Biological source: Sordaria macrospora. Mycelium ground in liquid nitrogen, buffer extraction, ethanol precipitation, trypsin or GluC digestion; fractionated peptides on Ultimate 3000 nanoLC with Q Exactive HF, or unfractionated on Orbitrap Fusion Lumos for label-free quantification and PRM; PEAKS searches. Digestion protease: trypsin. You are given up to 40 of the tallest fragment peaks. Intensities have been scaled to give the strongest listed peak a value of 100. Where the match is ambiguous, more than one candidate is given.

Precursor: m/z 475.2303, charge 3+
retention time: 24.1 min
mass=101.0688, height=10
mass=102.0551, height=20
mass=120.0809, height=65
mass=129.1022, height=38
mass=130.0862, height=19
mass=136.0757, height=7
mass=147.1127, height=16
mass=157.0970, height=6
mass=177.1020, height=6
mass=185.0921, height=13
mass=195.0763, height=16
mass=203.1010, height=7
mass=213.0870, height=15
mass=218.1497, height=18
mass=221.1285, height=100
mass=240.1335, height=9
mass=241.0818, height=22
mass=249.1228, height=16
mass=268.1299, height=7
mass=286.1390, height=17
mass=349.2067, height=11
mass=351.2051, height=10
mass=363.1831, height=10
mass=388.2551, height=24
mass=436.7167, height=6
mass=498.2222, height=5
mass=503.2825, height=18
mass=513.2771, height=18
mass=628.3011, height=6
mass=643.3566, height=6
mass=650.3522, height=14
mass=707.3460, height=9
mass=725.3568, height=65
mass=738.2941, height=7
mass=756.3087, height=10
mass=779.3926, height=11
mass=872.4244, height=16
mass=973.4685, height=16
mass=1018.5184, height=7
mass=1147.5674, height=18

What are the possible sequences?
TFTTTFPDHQTK
Probability correct: 90%
Runners-up: n/a

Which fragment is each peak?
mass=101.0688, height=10 n/a
mass=102.0551, height=20 n/a
mass=120.0809, height=65 imm F
mass=129.1022, height=38 y1-18
mass=130.0862, height=19 y1-17
mass=136.0757, height=7 n/a
mass=147.1127, height=16 y1
mass=157.0970, height=6 n/a
mass=177.1020, height=6 n/a
mass=185.0921, height=13 PD-28 internal
mass=195.0763, height=16 n/a
mass=203.1010, height=7 TT internal
mass=213.0870, height=15 PD internal
mass=218.1497, height=18 n/a
mass=221.1285, height=100 a2
mass=240.1335, height=9 n/a
mass=241.0818, height=22 n/a
mass=249.1228, height=16 b2
mass=268.1299, height=7 n/a
mass=286.1390, height=17 n/a
mass=349.2067, height=11 n/a
mass=351.2051, height=10 n/a
mass=363.1831, height=10 y6^2
mass=388.2551, height=24 n/a
mass=436.7167, height=6 y7^2
mass=498.2222, height=5 n/a
mass=503.2825, height=18 n/a
mass=513.2771, height=18 y4
mass=628.3011, height=6 y5
mass=643.3566, height=6 n/a
mass=650.3522, height=14 n/a
mass=707.3460, height=9 y6-18
mass=725.3568, height=65 y6
mass=738.2941, height=7 n/a
mass=756.3087, height=10 n/a
mass=779.3926, height=11 n/a
mass=872.4244, height=16 y7
mass=973.4685, height=16 y8
mass=1018.5184, height=7 n/a
mass=1147.5674, height=18 n/a

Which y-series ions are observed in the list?
y1, y4, y5, y6, y7 and y8.

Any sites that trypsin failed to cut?
It has none.

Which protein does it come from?
MYG1 protein (SMACR_06284, A0A8S9A3L3), residues 83 to 94.